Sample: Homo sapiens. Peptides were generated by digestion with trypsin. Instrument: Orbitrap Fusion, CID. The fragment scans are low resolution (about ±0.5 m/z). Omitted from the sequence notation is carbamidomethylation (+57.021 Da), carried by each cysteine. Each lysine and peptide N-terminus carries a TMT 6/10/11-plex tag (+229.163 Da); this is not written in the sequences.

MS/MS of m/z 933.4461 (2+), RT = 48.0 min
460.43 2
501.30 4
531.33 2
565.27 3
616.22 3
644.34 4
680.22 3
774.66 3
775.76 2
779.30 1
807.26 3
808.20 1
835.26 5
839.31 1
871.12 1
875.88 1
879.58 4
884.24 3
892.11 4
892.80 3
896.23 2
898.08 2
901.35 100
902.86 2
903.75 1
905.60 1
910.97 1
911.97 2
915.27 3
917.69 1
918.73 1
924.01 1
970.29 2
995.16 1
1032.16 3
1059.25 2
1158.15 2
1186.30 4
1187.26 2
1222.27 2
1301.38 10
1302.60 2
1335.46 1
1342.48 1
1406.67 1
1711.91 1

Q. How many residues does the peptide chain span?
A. 14 residues in total.

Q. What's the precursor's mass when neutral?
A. 1864.878 Da, found by subtracting 1.00728 from the m/z and multiplying the difference by 2.

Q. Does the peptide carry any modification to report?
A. Yep: oxidation on M12.

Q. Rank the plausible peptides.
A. TEALYYTDDTAM[+15.9949]AR
Assignment confidence: 99%
Other contenders: nothing close

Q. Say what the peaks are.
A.
* 565.27 = y5+
* 616.22 = a4+
* 644.34 = b4+
* 680.22 = y6+
* 807.26 = b5+
* 808.20 = b5+ isotope
* 896.23 = y8+
* 970.29 = b6+
* 1059.25 = y9+
* 1186.30 = b8+
* 1187.26 = b8+ isotope
* 1222.27 = y10+
* 1301.38 = b9+